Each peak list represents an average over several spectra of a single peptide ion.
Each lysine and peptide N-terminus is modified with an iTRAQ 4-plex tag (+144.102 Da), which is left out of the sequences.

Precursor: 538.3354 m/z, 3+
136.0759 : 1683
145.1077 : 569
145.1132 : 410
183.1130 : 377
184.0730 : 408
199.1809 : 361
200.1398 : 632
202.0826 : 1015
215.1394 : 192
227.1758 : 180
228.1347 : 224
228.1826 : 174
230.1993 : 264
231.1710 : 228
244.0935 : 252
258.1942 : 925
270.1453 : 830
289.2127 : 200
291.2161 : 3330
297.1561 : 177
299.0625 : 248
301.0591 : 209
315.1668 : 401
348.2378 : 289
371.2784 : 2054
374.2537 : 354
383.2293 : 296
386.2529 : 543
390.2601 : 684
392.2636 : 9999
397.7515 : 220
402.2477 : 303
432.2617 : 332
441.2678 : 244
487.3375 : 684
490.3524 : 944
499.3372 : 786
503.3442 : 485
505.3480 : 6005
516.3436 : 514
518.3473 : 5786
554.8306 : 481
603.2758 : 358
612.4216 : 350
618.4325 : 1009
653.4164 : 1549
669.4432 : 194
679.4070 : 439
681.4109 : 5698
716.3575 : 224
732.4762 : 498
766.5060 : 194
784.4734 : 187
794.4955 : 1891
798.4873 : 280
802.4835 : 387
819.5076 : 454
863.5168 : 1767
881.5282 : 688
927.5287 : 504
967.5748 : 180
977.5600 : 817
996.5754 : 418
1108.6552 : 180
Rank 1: IIFYLSNLLTK
P(correct): 0.99
Modifications: only the fixed ones
Formula: C73[13C]6H129N15[15N]2O18
Monoisotopic mass: 1611.9844 Da
Peak assignments: 136.08 imm Y, 145.11 tag ion, 184.07 int. SN-18, 199.18 int. LL-28, 200.14 int. NL-28, 202.08 int. SN, 215.14 int. LT, 227.18 int. LL, 228.13 int. NL, 230.20 a1, 258.19 b1, 291.22 y1, 297.16 int. LSN-18, 315.17 int. LSN, 371.28 b2, 374.25 y2-18, 392.26 y2, 487.34 y3-18, 490.35 a3, 505.35 y3, 518.35 b3, 618.43 y4, 653.42 a4, 681.41 b4, 732.48 y5, 766.51 a5, 794.50 b5, 802.48 y6-17, 819.51 y6, 863.52 b6-18, 881.53 b6, 977.56 b7-18, 1108.66 b8

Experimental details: Sample origin: Plasmodium falciparum. The experiment used HCD for fragmentation.